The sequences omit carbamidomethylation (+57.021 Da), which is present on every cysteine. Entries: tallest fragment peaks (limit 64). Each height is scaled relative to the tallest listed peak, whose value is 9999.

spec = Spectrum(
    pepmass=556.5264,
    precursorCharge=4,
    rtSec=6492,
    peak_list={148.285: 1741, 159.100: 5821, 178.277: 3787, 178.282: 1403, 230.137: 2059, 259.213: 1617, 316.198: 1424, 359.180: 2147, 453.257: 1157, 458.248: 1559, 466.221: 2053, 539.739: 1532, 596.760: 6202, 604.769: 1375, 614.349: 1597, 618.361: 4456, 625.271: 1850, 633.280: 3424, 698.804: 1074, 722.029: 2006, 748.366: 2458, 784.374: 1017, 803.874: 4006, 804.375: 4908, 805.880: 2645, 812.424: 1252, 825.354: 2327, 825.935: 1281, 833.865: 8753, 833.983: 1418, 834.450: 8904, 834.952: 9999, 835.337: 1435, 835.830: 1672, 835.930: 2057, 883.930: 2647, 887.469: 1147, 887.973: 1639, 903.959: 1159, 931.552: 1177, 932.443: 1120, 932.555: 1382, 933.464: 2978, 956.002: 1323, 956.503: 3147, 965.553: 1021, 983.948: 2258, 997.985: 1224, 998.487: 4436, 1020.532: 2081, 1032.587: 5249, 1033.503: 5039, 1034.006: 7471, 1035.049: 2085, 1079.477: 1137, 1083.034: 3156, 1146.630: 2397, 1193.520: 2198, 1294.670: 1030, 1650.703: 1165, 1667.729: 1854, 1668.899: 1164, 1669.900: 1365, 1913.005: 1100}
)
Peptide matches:
1) KLFPDLPFGNM(+15.99)DSDRVEAR	0.99
Modifications: oxidation on M11 | Chemical formula: C97H151N27O31S | Backbone bonds with an ion: 13 of 18 | Source protein: Sorting nexin-19 (Snx19, Q6P4T1) | Protein positions: 616-634 | Taxon: Mus musculus | Observed mass: 2222.076 Da | Stretches of unproven order: K1-L2, F3-D5, L6-P7, D12-S13
Explained peaks:
| m/z | ion |
|---|---|
| 159.100 | z1+ |
| 230.137 | z2+ |
| 259.213 | c2+ |
| 359.180 | z3+ |
| 458.248 | z4+ |
| 466.221 | z8++ |
| 539.739 | z9++ |
| 596.760 | z10++ |
| 614.349 | z5+ |
| 618.361 | c5+ |
| 625.271 | z11++ |
| 698.804 | z12++ |
| 748.366 | c13++ |
| 803.874 | z14++ |
| 804.375 | z14++ 13C |
| 805.880 | c14++ |
| 883.930 | c15++ |
| 932.443 | z8+H+ |
| 933.464 | c16++ |
| 997.985 | c17++ |
| 1032.587 | c9+ |
| 1033.503 | c18++ |
| 1034.006 | c18++ 13C |
| 1079.477 | z9+H+ |
| 1146.630 | c10+ |
| 1193.520 | z10+H+ |

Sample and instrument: The biological material was derived from Mus musculus. Cross-linking mass spectrometry of mouse hippocampal synaptosomes cross-linked with DSSO to map synaptic protein complexes. Three biologically independent replicates were analysed, each fractionated by strong cation exchange. Conditions of this sample: material: hippocampal synaptosomes; treatment: DSSO cross-linking. Peptides were produced with trypsin as the protease. Instrument: LTQ Orbitrap; fragmentation: ETD.